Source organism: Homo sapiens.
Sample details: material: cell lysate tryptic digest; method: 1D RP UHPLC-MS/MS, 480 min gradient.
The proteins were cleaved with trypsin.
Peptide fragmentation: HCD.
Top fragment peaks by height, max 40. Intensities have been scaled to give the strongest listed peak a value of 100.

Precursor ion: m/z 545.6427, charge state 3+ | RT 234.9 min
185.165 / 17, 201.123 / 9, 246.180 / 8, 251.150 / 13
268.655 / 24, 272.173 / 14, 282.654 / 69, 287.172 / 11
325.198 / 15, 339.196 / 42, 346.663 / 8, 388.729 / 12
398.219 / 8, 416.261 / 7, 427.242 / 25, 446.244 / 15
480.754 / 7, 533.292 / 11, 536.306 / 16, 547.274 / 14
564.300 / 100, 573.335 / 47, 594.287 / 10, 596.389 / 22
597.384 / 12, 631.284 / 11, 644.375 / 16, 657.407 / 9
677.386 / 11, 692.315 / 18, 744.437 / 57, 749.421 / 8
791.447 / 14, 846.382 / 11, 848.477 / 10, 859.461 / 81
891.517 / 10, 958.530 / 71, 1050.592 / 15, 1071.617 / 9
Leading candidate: (+43.01)-RLNHLVDSLQQLR
Estimated confidence: 99%
Modified residues: carbamylation on the N-terminus
Error: +3.1 ppm
Bond coverage: 7 of 12
Neutral mass: 1633.906 Da
Marked peaks:
* 564.300 = b4
* 859.461 = y7
* 958.530 = y8
* 282.654 = b4++
* 744.437 = y6
* 339.196 = b5++
* 427.242 = b3
* 536.306 = y9++
* 446.244 = b7++
* 547.274 = b4-NH3
* 251.150 = int(HL)
* 388.729 = b6++
* 677.386 = b5
* 1071.617 = y9
* 657.407 = y5
* 201.123 = int(SL)
* 416.261 = y3
* 480.754 = b8-H2O++